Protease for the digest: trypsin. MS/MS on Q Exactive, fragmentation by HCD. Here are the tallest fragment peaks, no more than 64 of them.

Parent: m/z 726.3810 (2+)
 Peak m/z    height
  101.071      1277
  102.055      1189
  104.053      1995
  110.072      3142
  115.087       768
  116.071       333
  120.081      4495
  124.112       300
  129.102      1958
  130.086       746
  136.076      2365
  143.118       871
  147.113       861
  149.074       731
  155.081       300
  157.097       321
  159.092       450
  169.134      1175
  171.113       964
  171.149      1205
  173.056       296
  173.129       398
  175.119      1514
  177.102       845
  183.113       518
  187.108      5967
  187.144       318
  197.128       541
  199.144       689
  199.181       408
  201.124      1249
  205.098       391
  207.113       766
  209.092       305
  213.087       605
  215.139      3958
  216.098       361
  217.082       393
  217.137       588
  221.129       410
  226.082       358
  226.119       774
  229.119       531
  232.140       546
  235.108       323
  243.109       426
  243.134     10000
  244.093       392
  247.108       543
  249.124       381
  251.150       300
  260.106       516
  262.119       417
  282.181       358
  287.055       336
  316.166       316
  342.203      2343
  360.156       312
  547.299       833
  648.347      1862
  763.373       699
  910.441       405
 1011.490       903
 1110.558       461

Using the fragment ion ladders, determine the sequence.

For precursor m/z 726.3810 and charge 2+: neutral mass 1450.747 Da.

For the y series, read from the C-terminus and start from water plus a proton (19.018):
y1 175.119: +156.101 = R
y2 232.140: +57.021 = G
y 547.299: +315.159 = an unread stretch
y 648.347: +101.048 = T
y 763.373: +115.026 = D
y 910.441: +147.068 = F
y 1011.490: +101.049 = T
y 1110.558: +99.068 = V
Spacing between the final y ion and MH+: 341.20 = an unread stretch

Start at 1.007 (a proton) and follow the b series from the N-terminus:
b2 243.134: +242.127 = tentatively E + L/I, or K + N, order unknown
b3 342.203: +99.069 = V

Together the steps give [gap 242.127]VVTFDT[gap 315.159]GR, with each open stretch written as its mass.

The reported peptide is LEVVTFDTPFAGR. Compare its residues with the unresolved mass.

LE accounts for the 242.127 gap (calc. 242.127).
PFA accounts for the 315.159 gap (calc. 315.158).
The peptide's calculated mass is 1450.746 Da.

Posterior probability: 0.99
Interpreted peaks:
175.12  y1
232.14  y2
547.30  y5
648.35  y6
763.37  y7
910.44  y8
1011.49  y9
1110.56  y10
243.13  b2
342.20  b3
316.17  y6-NH3^2+
215.14  a2
171.15  internal VV-CO
173.13  internal VT-CO
183.11  internal VT-H2O
199.14  internal VV
201.12  internal VT
217.08  internal DT
221.13  internal TF-CO
229.12  internal EV
249.12  internal TF
102.06  E immonium
120.08  F immonium